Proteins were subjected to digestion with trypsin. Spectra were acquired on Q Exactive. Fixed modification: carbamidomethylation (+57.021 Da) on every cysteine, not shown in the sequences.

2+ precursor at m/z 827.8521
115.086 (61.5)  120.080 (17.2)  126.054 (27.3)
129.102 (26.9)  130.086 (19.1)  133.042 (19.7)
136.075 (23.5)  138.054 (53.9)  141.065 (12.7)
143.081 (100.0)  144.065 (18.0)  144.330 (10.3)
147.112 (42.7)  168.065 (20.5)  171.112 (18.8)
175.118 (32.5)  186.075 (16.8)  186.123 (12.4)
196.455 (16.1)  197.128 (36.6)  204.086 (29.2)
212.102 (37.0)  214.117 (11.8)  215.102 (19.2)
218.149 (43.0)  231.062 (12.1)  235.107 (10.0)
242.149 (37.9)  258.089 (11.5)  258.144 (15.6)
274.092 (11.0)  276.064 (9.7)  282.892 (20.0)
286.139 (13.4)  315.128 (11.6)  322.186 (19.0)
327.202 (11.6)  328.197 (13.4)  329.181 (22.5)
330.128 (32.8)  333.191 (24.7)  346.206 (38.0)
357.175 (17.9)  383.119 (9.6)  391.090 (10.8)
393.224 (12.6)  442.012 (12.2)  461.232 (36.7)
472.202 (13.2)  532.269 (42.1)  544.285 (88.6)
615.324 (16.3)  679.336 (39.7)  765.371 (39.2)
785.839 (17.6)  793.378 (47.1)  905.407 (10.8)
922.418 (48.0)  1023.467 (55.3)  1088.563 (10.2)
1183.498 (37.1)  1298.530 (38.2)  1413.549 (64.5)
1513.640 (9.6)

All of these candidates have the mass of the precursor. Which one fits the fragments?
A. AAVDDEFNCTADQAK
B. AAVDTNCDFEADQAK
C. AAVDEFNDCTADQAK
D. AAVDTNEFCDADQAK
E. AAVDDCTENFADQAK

E - AAVDDCTENFADQAK.

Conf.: very high, 99%
Fragment matches: a(2) = 115.086, imm F = 120.080, y(1)-H2O = 129.102, y(1)-NH3 = 130.086, imm C(cam) = 133.042, b(2) = 143.081, y(1) = 147.112, internal-AV = 171.112, internal-VD = 215.102, y(2) = 218.149, internal-DD = 231.062, b(3) = 242.149, internal-DC = 276.064, internal-AVD = 286.139, internal-ADQ = 315.128, y(3)-H2O = 328.197, y(3)-NH3 = 329.181, internal-VDD = 330.128, y(3) = 346.206, b(4) = 357.175, internal-DDC = 391.090, y(4) = 461.232, b(5) = 472.202, y(5) = 532.269, y(6) = 679.336, y(7) = 793.378, y(8) = 922.418, y(9) = 1023.467, y(10) = 1183.498, y(11) = 1298.530, y(12) = 1413.549